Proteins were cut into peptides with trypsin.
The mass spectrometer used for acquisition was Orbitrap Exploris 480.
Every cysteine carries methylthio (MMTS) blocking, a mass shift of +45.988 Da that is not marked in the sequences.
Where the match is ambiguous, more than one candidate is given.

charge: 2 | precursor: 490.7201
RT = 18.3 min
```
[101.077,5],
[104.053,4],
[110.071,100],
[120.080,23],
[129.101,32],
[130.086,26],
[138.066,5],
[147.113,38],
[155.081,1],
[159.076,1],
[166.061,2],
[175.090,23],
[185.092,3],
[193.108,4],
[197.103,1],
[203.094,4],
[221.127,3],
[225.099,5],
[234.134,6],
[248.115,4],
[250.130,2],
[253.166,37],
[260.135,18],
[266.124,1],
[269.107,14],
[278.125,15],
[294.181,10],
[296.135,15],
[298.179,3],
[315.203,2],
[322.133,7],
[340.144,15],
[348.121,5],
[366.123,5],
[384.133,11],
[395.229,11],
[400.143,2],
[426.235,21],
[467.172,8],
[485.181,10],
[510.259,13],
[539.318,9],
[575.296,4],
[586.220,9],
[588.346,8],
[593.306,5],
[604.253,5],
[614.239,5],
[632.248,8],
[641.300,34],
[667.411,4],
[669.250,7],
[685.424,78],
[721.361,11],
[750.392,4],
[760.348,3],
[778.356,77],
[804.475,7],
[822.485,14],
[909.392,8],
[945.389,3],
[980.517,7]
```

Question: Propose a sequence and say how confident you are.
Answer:
  AMHMDTFK - 0.99

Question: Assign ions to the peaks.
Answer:
  104.053 immonium M
  110.071 immonium H
  120.080 immonium F
  129.101 y1-H2O
  130.086 y1-NH3
  147.113 y1
  175.090 a2
  269.107 int(MH)
  294.181 y2
  322.133 b3-H2O
  340.144 b3
  348.121 int(MDT)
  384.133 int(HMD)
  395.229 y3
  485.181 int(HMDT)
  510.259 y4
  641.300 y5
  669.250 b6-H2O
  760.348 y6-H2O
  778.356 y6
  909.392 y7

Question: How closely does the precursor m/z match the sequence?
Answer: Calculation gives m/z 490.7201, hence an error of +0.1 ppm.